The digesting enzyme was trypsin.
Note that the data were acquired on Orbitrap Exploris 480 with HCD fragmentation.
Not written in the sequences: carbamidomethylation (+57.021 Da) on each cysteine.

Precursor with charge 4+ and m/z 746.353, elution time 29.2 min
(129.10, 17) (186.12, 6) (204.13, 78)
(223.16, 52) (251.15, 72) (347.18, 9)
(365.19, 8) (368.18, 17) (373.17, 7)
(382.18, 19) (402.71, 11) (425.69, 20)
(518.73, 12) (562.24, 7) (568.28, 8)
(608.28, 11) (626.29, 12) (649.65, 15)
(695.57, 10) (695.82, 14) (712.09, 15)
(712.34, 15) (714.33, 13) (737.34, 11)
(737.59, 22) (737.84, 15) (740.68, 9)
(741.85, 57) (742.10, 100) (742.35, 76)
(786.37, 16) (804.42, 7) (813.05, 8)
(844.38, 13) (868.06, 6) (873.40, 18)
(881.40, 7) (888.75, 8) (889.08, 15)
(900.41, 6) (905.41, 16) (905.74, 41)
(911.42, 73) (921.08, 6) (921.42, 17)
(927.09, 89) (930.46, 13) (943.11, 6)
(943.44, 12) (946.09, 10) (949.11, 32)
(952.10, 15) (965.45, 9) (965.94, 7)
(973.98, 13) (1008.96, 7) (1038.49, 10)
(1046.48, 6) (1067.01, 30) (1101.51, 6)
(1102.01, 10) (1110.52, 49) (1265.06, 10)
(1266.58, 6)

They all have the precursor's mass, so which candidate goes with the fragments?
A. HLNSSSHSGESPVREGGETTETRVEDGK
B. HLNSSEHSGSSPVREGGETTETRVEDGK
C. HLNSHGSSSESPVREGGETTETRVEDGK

A: HLNSSSHSGESPVREGGETTETRVEDGK. Matching b and y ions: 26 for A, 18 for B and 19 for C.

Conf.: very strong
Identified fragments: y1-H2O 129.10 | y2-H2O 186.12 | y2 204.13 | a2 223.16 | b2 251.15 | b3-H2O 347.18 | b3 365.19 | b7-H2O^2+ 373.17 | b7^2+ 382.18 | y7^2+ 402.71 | b8^2+ 425.69 | b10^2+ 518.73 | b11^2+ 562.24 | y10^2+ 568.28 | b6-H2O 608.28 | b6 626.29 | y18^3+ 649.65 | y27^4+ 712.09 | y27^4+ isotope 712.34 | y21^3+ 740.68 | parent-H2O^4+ 741.85 | parent-NH3^4+ 742.10 | parent-NH3^4+ isotope 742.35 | y22^3+ 786.37 | y7 804.42 | y24^3+ 844.38 | y25^3+ 873.40 | b25^3+ 888.75 | b25^3+ isotope 889.08 | y26^3+ 911.42 | b26^3+ 927.09 | y17^2+ 930.46 | b27^3+ 946.09 | y27^3+ 949.11 | y18-NH3^2+ 965.45 | b19-H2O^2+ 965.94 | y18^2+ 973.98 | y19^2+ 1038.49 | y20^2+ 1067.01 | y21-H2O^2+ 1101.51 | y21-NH3^2+ 1102.01 | y21^2+ 1110.52